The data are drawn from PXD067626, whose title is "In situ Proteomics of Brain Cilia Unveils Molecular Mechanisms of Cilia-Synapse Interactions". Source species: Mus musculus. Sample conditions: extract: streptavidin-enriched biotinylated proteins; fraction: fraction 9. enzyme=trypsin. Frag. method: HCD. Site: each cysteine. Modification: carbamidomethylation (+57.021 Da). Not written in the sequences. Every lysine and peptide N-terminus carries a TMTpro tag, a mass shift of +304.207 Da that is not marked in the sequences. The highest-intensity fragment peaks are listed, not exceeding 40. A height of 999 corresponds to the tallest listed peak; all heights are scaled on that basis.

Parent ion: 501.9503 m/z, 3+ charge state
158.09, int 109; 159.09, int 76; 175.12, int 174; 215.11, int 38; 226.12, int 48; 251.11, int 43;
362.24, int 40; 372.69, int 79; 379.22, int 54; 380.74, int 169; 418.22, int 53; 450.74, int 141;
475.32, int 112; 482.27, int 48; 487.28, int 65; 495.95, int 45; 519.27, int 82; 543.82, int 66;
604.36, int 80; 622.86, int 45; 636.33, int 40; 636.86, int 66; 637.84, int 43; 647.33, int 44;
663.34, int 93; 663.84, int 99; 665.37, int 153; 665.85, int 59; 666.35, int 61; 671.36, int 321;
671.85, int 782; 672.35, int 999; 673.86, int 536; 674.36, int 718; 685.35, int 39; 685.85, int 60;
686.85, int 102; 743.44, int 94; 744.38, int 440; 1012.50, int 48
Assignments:
  158.09 y1-NH3
  159.09 immonium W
  175.12 y1
  215.11 y2-NH3
  362.24 b1
  372.69 y6++
  380.74 b4++
  418.22 y3
  450.74 y7++
  475.32 b2
  495.95 prec-H2O+++
  519.27 y4
  543.82 b7++
  604.36 b3
  636.86 b8++
  647.33 y5
  665.37 b9++
  743.44 b4-NH3
  744.38 y6
  1012.50 y8-NH3
Sequence: GLERPQTWGR [0.99]
Modified residues: only the fixed ones; Elemental formula: C60[13C]7H107N19[15N]2O18; Calculated monoisotopic mass: 1502.8279 Da; Error: +0.8 ppm; Bond coverage: 9 of 9; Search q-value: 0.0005; From protein: Erythrocyte membrane protein band 4.1 like 1 (Epb41l1, E9PV14); Residues: 689-698; Taxon: Mus musculus; Neutral mass: 1502.829 Da; Order taken from the database: none